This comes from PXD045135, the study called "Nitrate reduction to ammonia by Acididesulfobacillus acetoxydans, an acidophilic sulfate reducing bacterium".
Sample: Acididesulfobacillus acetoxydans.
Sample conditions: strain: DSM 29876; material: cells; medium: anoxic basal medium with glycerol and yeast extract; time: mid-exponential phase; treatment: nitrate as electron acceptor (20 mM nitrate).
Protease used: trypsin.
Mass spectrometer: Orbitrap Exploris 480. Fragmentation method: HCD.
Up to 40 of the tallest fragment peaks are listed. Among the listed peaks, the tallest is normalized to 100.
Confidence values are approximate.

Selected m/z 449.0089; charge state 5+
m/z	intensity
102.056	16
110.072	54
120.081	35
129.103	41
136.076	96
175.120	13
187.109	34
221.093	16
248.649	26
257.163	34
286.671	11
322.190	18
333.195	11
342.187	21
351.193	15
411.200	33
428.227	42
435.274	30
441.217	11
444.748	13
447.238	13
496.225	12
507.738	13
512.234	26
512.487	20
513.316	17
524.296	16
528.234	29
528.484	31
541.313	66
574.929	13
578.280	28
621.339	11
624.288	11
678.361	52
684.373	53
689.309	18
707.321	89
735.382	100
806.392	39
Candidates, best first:
1) IEEFHQEIHDM(+15.99)DEHLFR | 90%
Chemical formula: C98H141N27O32S | Error: +5.5 ppm | Explained intensity: 18% | Backbone bonds with an ion: 6 of 16 | Protein match: Uncharacterized protein (DEACI_0266, A0A8S0X2Z7) | Order not fixed by the main ion series: I1-F4, H5-D12
Ion assignments:
175.120	y1
322.190	y2
435.274	y3
286.671	y4++
351.193	y5++
574.929	y13+++
342.187	y5-H2O++
102.056	imm(E)
110.072	imm(H)
120.081	imm(F)
Likely interfering peptide: KGQNIVEMNWK/3 at m/z 449.57, with y2 333.195, b4 428.227, y3 447.238, b5 541.313, y4 578.280, y5 707.321, y6 806.392